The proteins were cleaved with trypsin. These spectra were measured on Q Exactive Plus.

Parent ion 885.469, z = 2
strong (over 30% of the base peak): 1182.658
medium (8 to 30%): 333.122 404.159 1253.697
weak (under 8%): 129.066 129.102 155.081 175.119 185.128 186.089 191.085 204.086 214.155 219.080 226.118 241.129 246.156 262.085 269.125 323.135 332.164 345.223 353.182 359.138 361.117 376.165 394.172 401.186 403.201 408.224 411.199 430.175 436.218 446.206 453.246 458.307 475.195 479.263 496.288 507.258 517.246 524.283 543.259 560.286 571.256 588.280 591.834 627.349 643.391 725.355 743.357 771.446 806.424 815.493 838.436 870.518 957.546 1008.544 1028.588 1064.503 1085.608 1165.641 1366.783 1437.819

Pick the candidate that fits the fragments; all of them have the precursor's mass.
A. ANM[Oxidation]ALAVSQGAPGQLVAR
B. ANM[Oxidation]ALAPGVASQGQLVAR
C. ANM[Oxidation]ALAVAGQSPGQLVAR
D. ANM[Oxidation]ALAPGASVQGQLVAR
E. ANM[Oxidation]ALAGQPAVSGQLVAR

It is D, ANM[Oxidation]ALAPGASVQGQLVAR. A count of matched b and y ions gives 16 for A, 19 for B, 16 for C, 21 for D and 16 for E.

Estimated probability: 99%
Ion assignments:
- 129.066: int. GA
- 155.081: int. PG
- 175.119: y1
- 185.128: int. AL
- 186.089: b2
- 191.085: int. M[Oxidation]A-28
- 219.080: int. M[Oxidation]A
- 226.118: int. APG
- 246.156: y2
- 262.085: int. NM[Oxidation]
- 269.125: b3-64
- 332.164: int. M[Oxidation]AL
- 333.122: b3
- 345.223: y3
- 376.165: a4
- 403.201: int. M[Oxidation]ALA
- 404.159: b4
- 446.206: int. NM[Oxidation]AL
- 453.246: b5-64
- 458.307: y4
- 517.246: b5
- 524.283: b6-64
- 560.286: a6
- 571.256: b6-17
- 588.280: b6
- 591.834: y12(2+)
- 627.349: y13(2+)
- 643.391: y6
- 771.446: y7
- 870.518: y8
- 957.546: y9
- 1028.588: y10
- 1085.608: y11
- 1165.641: y12-17
- 1182.658: y12
- 1253.697: y13
- 1366.783: y14
- 1437.819: y15